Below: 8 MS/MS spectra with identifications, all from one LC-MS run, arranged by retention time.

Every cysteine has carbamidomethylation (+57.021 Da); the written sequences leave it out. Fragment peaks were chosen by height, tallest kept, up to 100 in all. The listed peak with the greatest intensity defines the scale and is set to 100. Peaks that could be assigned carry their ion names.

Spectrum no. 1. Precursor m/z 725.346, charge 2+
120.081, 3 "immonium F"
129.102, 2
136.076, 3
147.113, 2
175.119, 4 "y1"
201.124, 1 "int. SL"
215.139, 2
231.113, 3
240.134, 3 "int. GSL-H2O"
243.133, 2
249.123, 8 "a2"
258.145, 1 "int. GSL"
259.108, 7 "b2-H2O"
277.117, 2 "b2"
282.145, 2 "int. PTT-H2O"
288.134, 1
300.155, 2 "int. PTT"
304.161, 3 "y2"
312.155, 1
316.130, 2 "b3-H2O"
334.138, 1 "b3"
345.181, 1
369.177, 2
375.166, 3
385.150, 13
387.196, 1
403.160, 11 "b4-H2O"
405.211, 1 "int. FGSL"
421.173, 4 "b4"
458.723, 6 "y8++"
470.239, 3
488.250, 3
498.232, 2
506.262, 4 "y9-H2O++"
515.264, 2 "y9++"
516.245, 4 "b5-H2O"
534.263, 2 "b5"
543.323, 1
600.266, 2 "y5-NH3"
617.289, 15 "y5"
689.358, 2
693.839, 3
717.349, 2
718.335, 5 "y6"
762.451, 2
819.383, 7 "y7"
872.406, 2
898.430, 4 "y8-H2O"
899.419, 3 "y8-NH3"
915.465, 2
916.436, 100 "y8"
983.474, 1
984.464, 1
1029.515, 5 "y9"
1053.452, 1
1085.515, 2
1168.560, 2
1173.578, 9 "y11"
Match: EFGSLPTTPSEQ[Deamidated]R (0.99)
Modifications: deamidation on Q12
Bonds covered: 9 of 12
Source protein: Syntaxin-7 (STX7, O15400)
Residues: 72-84

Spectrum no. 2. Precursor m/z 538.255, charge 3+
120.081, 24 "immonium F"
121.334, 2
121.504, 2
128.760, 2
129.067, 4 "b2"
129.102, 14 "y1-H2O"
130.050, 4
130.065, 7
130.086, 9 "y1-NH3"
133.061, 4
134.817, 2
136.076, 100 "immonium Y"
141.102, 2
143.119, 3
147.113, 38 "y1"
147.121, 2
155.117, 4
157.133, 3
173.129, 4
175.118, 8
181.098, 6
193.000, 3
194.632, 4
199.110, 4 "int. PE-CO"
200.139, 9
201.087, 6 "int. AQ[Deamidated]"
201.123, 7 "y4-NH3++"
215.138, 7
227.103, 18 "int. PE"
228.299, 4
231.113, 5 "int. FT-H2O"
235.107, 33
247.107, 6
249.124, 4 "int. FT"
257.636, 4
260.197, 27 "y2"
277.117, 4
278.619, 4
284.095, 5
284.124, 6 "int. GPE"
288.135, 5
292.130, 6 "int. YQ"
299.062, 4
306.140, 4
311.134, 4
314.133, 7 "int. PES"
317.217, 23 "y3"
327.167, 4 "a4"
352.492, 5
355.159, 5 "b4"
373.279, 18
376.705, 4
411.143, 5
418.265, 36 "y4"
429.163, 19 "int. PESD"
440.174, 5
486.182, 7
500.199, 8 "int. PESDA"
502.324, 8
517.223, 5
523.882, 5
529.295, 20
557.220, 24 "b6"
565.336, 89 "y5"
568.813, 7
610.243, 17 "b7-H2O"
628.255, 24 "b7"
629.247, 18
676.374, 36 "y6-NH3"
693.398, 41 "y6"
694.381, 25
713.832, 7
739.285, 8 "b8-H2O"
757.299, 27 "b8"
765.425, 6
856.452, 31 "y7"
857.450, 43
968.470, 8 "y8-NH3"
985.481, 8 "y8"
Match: AGPESDAQ[Deamidated]YQFTGIK (0.85); else AGPESDAQYQ[Deamidated]FTGIK (0.15)
Modifications: deamidation on Q8
Bonds covered: 11 of 14
Source protein: ATP synthase F(0) complex subunit k, mitochondrial (ATP5MK, Q96IX5)
Residues: 2-16

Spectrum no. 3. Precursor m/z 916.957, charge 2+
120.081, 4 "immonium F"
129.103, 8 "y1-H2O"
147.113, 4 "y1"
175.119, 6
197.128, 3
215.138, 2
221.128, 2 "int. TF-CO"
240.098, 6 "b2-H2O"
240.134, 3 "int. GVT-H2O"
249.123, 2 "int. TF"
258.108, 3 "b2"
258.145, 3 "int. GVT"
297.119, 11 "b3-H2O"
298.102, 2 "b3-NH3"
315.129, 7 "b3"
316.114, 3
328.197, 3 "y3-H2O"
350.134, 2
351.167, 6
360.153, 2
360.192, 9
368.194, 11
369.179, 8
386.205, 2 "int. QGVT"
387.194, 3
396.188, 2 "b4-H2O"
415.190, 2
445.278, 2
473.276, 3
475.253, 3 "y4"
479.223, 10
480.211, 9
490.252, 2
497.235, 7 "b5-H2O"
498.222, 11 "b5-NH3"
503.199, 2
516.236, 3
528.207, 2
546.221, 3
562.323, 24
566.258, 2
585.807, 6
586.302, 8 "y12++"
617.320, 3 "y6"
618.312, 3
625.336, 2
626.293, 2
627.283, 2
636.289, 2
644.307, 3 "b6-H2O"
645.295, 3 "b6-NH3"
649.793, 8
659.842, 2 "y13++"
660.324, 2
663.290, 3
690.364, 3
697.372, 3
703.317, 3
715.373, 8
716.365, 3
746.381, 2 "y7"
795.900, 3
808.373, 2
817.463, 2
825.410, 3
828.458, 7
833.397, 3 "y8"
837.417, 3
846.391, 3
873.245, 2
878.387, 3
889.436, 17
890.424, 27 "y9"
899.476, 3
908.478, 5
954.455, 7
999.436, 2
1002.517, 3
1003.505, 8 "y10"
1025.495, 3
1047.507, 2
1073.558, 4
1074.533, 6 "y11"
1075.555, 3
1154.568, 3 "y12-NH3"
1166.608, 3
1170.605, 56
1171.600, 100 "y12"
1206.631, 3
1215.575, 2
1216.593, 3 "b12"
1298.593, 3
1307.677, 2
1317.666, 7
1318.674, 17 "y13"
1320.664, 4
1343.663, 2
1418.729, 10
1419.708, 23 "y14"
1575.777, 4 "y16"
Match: EQGVTFPAIGSQ[Deamidated]AAEQAK (0.90); else EQGVTFPAIGSQAAEQ[Deamidated]AK (0.10)
Modifications: deamidation on Q12
Bonds covered: 13 of 17
Source protein: Signal transducing adapter molecule 1 (STAM, Q92783)
Residues: 137-154

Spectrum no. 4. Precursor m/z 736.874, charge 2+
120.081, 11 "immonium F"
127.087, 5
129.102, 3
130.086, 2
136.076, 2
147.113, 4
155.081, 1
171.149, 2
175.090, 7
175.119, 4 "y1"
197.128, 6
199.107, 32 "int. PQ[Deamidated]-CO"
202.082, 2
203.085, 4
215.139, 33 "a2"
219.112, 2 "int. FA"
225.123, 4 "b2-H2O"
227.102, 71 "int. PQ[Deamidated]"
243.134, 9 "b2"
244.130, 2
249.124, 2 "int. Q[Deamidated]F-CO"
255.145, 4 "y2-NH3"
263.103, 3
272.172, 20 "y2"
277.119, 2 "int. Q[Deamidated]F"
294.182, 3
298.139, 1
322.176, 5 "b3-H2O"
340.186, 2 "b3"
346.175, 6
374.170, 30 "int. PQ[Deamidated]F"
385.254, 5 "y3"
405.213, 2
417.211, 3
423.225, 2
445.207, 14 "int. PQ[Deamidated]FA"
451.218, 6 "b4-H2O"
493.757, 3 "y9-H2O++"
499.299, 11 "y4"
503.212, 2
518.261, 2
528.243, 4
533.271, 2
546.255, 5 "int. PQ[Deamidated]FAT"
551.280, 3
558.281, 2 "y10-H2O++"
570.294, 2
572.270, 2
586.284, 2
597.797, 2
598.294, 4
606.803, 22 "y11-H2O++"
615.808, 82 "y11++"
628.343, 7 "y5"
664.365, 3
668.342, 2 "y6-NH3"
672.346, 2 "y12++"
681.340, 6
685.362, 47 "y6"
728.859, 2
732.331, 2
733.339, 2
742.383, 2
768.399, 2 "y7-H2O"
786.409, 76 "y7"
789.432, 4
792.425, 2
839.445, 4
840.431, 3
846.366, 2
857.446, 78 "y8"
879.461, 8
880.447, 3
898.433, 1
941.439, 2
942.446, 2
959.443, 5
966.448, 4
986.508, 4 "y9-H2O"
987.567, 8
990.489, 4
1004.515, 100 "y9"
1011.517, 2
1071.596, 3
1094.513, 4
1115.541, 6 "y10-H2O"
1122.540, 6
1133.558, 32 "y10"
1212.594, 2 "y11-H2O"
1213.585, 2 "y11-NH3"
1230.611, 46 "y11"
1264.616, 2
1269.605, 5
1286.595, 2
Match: ELPQ[Deamidated]FATGENLPR (0.99)
Modifications: deamidation on Q4
Bonds covered: 12 of 12
Source protein: Apoptosis inhibitor 5 (API5, Q9BZZ5)
Residues: 85-97

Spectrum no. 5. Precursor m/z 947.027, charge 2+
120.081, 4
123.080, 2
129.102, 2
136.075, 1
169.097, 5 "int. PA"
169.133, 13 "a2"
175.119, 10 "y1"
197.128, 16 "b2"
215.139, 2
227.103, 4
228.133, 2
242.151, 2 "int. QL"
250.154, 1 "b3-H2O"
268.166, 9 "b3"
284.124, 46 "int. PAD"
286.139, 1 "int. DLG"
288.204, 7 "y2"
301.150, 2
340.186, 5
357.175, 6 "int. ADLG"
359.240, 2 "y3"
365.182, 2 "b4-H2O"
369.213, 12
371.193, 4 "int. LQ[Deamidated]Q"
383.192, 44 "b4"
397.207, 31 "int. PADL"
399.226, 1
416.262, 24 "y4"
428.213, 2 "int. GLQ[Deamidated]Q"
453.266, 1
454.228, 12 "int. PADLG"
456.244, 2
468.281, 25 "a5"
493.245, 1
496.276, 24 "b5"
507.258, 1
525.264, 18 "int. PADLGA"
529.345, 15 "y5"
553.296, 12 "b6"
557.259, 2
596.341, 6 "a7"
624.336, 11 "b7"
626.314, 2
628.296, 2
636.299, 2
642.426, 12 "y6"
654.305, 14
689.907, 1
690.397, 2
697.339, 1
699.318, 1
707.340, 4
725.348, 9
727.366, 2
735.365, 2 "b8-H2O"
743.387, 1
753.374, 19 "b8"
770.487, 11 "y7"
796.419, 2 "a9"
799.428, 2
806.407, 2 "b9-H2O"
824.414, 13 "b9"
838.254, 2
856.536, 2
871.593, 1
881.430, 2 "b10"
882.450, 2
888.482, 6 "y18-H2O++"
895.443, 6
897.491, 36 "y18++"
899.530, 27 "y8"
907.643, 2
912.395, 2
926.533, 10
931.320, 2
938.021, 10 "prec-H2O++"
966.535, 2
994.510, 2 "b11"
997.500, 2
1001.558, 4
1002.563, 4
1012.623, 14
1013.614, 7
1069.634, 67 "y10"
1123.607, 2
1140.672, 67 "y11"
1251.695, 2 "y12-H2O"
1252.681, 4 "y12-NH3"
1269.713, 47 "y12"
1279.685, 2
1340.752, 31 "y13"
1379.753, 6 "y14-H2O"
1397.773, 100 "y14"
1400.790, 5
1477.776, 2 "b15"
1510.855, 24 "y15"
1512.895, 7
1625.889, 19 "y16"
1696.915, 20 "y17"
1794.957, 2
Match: VPADLGAEAGLQ[Deamidated]QLLGALR (0.98)
Modifications: deamidation on Q12
Bonds covered: 18 of 18
Source protein: Sepiapterin reductase (SPR, P35270)
Residues: 66-84

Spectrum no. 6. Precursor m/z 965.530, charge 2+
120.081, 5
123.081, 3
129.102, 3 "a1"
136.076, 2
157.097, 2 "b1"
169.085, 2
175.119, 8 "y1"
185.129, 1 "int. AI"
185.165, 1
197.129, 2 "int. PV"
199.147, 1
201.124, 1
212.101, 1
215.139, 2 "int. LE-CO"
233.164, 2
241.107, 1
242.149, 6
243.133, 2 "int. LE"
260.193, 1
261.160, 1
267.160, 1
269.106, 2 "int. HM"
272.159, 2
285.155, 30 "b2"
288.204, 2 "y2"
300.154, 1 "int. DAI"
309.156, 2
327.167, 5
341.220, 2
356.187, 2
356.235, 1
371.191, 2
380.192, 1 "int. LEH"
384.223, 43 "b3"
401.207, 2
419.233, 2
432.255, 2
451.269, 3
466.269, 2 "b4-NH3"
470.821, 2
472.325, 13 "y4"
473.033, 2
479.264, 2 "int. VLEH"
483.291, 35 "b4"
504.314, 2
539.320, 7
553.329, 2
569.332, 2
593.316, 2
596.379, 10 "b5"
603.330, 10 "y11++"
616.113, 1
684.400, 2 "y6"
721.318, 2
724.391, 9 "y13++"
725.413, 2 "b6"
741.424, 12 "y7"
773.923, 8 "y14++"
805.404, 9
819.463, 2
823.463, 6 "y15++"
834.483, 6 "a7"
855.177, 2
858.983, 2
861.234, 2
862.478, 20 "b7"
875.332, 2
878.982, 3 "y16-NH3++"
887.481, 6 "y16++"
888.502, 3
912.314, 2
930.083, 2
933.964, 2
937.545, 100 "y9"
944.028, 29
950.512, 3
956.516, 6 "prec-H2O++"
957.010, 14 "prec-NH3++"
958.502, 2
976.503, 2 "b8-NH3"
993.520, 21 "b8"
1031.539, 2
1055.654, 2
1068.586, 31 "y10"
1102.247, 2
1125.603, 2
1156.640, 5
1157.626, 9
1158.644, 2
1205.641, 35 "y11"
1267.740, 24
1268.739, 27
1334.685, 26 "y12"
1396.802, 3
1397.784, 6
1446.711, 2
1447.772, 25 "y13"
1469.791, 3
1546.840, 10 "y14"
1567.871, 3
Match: [Carbamyl]-LQVVLEHMPVGPDAILR (0.99)
Modifications: carbamylation on the N-terminus
Bonds covered: 13 of 16
Source protein: Large proline-rich protein BAG6 (BAG6, P46379)
Residues: 922-938

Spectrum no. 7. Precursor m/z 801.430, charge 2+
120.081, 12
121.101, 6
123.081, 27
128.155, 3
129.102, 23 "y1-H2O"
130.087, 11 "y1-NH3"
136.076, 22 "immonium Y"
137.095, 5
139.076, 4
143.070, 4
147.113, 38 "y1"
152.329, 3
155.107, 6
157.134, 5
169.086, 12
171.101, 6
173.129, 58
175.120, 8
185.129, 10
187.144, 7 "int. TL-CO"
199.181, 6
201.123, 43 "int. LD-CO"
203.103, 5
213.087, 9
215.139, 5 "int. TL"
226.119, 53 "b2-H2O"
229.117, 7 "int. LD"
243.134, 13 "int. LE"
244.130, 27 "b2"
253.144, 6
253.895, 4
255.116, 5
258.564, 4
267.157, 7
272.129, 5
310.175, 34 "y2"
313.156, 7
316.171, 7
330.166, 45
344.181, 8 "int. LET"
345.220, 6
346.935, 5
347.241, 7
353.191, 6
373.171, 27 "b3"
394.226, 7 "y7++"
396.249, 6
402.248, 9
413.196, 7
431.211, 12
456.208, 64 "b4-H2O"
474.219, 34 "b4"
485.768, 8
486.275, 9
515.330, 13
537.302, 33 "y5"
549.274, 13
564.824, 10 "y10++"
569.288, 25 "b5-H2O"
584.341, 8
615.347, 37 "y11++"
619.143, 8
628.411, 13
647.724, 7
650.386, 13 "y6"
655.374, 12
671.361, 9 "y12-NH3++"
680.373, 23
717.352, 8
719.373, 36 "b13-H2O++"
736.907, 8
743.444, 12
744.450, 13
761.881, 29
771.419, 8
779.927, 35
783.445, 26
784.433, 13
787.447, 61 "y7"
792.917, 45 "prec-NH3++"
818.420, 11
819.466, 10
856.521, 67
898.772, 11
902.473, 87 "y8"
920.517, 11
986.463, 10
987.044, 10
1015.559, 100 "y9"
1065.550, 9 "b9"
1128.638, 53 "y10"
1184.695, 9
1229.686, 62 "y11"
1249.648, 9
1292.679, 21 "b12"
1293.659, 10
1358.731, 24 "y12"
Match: [Carbamyl]-SLETLLDHLGGLYK (0.99)
Modifications: carbamylation on the N-terminus
Bonds covered: 10 of 13
Source protein: Mediator of RNA polymerase II transcription subunit 23 (MED23, Q9ULK4)
Residues: 983-996

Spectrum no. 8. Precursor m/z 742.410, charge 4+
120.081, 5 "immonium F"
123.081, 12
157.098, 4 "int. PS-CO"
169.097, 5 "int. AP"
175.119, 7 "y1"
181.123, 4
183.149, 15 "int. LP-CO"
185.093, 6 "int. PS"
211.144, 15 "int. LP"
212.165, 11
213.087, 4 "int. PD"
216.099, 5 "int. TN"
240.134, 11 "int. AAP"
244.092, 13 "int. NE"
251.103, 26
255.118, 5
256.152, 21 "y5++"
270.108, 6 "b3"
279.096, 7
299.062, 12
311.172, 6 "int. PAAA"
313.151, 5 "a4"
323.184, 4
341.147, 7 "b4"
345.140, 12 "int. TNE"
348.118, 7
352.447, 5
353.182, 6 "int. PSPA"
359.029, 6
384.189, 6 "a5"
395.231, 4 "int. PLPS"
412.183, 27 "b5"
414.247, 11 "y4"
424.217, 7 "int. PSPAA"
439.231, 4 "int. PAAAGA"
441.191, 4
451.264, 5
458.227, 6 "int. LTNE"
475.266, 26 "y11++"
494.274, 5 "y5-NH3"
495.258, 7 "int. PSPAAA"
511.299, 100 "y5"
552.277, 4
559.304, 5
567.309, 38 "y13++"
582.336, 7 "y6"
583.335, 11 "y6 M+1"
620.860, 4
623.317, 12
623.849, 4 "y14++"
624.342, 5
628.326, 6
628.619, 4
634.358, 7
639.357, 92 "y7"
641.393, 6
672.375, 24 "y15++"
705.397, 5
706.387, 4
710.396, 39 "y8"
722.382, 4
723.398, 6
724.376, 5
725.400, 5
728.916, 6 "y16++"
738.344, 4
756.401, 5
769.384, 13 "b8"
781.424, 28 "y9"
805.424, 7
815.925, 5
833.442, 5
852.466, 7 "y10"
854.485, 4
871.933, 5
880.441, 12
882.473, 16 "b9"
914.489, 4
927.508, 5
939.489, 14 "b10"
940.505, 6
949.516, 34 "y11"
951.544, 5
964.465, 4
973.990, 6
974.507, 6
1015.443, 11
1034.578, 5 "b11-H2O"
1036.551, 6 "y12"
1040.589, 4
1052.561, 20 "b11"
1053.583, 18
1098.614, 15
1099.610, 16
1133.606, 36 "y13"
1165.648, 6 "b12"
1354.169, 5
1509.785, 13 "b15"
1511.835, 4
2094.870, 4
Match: GPDAAPFLLGLLTNELPLPSPAAAGAPPAAR with an M+1 precursor (0.85); else GPDAAPFLLGLLTN[Deamidated]ELPLPSPAAAGAPPAAR (0.05)
Modifications: none
Bonds covered: 22 of 30
Source protein: Iron-sulfur cluster assembly factor IBA57, mitochondrial (IBA57, Q5T440)
Residues: 63-93

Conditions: Organism of origin: Homo sapiens. The sample: run type: fraction series; strain: HEK293; material: cells; fraction: 07. Enzymatic digestion was performed using trypsin. Note that fragmentation was by HCD.